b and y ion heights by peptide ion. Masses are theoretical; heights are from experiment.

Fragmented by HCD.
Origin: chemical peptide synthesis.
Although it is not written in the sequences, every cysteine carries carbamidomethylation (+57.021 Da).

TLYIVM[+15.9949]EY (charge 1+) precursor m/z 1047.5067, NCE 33
215.139 Th, 44 b2; 311.124 Th, 4 y2; 378.202 Th, 100 b3
458.159 Th, 31 y3; 491.286 Th, 23 b4; 557.228 Th, 9 y4
590.355 Th, 6 b5; 737.390 Th, 2 b6; 833.375 Th, 1 y6
866.433 Th, 1 b7

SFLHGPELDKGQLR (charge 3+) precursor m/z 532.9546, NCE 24
175.119 Th, 4 y1; 235.108 Th, 31 b2; 288.203 Th, 1 y2
301.193 Th, 13 y5(2+); 348.192 Th, 7 b3; 358.706 Th, 4 y6(2+)
415.248 Th, 14 y7(2+); 416.262 Th, 2 y3; 441.229 Th, 3 b8(2+)
473.283 Th, 23 y4; 479.769 Th, 4 y8(2+); 485.251 Th, 18 b4
498.743 Th, 2 b9(2+); 528.296 Th, 11 y9(2+); 542.272 Th, 5 b5
556.807 Th, 91 y10(2+); 562.790 Th, 2 b10(2+); 591.301 Th, 1 b11(2+)
601.378 Th, 6 y5; 625.336 Th, 100 y11(2+); 681.878 Th, 47 y12(2+)
711.872 Th, 1 b13(2+); 716.405 Th, 5 y6; 755.412 Th, 1 y13(2+)
768.367 Th, 11 b7; 829.489 Th, 1 y7; 881.452 Th, 5 b8
996.479 Th, 9 b9; 1055.584 Th, 1 y9; 1112.606 Th, 1 y10

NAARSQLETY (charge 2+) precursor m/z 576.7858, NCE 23
182.081 Th, 34 y1; 186.087 Th, 11 b2; 257.124 Th, 2 b3
283.129 Th, 82 y2; 314.662 Th, 2 b6(2+); 371.204 Th, 5 b7(2+)
412.171 Th, 7 y3; 413.226 Th, 6 b4; 435.725 Th, 27 b8(2+)
486.249 Th, 48 b9(2+); 500.258 Th, 2 b5; 525.255 Th, 3 y4
628.316 Th, 16 b6; 740.346 Th, 1 y6; 741.400 Th, 35 b7
870.443 Th, 100 b8; 896.447 Th, 5 y7; 967.484 Th, 14 y8
971.490 Th, 29 b9

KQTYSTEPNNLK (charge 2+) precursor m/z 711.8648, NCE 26
147.113 Th, 19 y1; 257.161 Th, 12 b2; 260.197 Th, 19 y2
358.208 Th, 12 b3; 521.272 Th, 12 b4; 582.270 Th, 12 b10(2+)
585.336 Th, 56 y5; 638.812 Th, 25 b11(2+); 647.817 Th, 19 y11(2+)
815.426 Th, 19 y7; 838.394 Th, 56 b7; 902.458 Th, 38 y8
1065.521 Th, 31 y9; 1163.533 Th, 19 b10; 1166.569 Th, 100 y10
1276.617 Th, 25 b11; 1294.627 Th, 38 y11

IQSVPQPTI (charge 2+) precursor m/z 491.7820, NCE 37
132.102 Th, 57 y1; 233.150 Th, 71 y2; 242.150 Th, 93 b2
329.182 Th, 69 b3; 330.202 Th, 100 y3; 428.250 Th, 43 b4
555.314 Th, 16 y5

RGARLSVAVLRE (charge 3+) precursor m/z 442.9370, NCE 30
148.060 Th, 67 y1; 221.138 Th, 42 b4(2+); 277.680 Th, 4 b5(2+)
285.167 Th, 4 b3; 304.162 Th, 22 y2; 321.196 Th, 21 b6(2+)
370.730 Th, 10 b7(2+); 406.248 Th, 31 b8(2+); 417.246 Th, 38 y3
455.783 Th, 100 b9(2+); 512.325 Th, 59 b10(2+); 516.314 Th, 50 y4
557.341 Th, 6 y10(2+); 585.851 Th, 48 y11(2+); 587.351 Th, 100 y5
686.420 Th, 22 y6; 773.452 Th, 20 y7; 886.536 Th, 16 y8

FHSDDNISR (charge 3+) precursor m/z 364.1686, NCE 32
175.119 Th, 19 y1; 262.151 Th, 100 y2; 285.135 Th, 44 b2
301.614 Th, 1 b5(2+); 372.167 Th, 6 b3; 375.235 Th, 12 y3
487.194 Th, 8 b4; 489.278 Th, 2 y4; 602.221 Th, 8 b5
716.263 Th, 7 b6

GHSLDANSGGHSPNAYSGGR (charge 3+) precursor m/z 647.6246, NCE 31
175.119 Th, 3 y1; 195.088 Th, 89 b2; 282.120 Th, 22 b3
289.162 Th, 4 y3; 376.194 Th, 10 y4; 395.204 Th, 2 b4
411.199 Th, 6 y8(2+); 454.715 Th, 2 y9(2+); 510.231 Th, 4 b5
517.226 Th, 10 b11(2+); 523.244 Th, 6 y10(2+); 539.257 Th, 10 y5
560.742 Th, 7 b12(2+); 580.266 Th, 3 y12(2+); 581.268 Th, 2 b6
610.294 Th, 8 y6; 623.782 Th, 8 y13(2+); 680.803 Th, 6 y14(2+)
695.311 Th, 2 b7; 716.322 Th, 15 y15(2+); 724.337 Th, 9 y7
773.835 Th, 18 y16(2+); 782.343 Th, 1 b8; 821.390 Th, 100 y8
830.377 Th, 16 y17(2+); 839.364 Th, 10 b9; 873.893 Th, 39 y18(2+)
896.386 Th, 8 b10; 908.422 Th, 42 y9; 1033.445 Th, 1 b11
1045.481 Th, 4 y10; 1102.502 Th, 4 y11; 1120.477 Th, 2 b12
1159.524 Th, 6 y12; 1246.556 Th, 4 y13; 1360.599 Th, 2 y14

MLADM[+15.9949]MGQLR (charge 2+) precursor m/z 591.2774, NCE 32
175.119 Th, 26 y1; 245.132 Th, 56 b2; 288.203 Th, 10 y2
316.169 Th, 11 b3; 416.262 Th, 6 y3; 431.196 Th, 6 b4
433.697 Th, 6 y7(2+); 469.215 Th, 7 y8(2+); 473.283 Th, 40 y4
525.757 Th, 11 y9(2+); 578.231 Th, 3 b5; 604.324 Th, 38 y5
751.359 Th, 26 y6; 866.386 Th, 43 y7; 937.423 Th, 100 y8
1050.507 Th, 12 y9

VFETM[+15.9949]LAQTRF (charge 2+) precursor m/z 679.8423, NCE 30
166.086 Th, 1 y1; 247.144 Th, 85 b2; 322.187 Th, 17 y2
376.187 Th, 22 b3; 423.235 Th, 41 y3; 441.729 Th, 6 y7(2+)
477.234 Th, 9 b4; 492.253 Th, 21 y8(2+); 551.294 Th, 65 y4
556.774 Th, 2 y9(2+); 597.303 Th, 3 b10(2+); 622.331 Th, 100 y5
624.270 Th, 7 b5; 630.308 Th, 10 y10(2+); 735.415 Th, 76 y6
737.354 Th, 5 b6; 808.391 Th, 4 b7; 882.450 Th, 39 y7
983.498 Th, 74 y8; 1112.541 Th, 70 y9; 1259.609 Th, 11 y10

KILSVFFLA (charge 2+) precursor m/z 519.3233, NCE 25
203.139 Th, 30 y2; 344.723 Th, 2 b6(2+); 350.207 Th, 4 y3
355.270 Th, 5 b3; 418.257 Th, 9 b7(2+); 442.302 Th, 2 b4
474.799 Th, 3 b8(2+); 497.276 Th, 5 y4; 541.371 Th, 10 b5
688.439 Th, 38 b6; 835.508 Th, 100 b7; 948.592 Th, 10 b8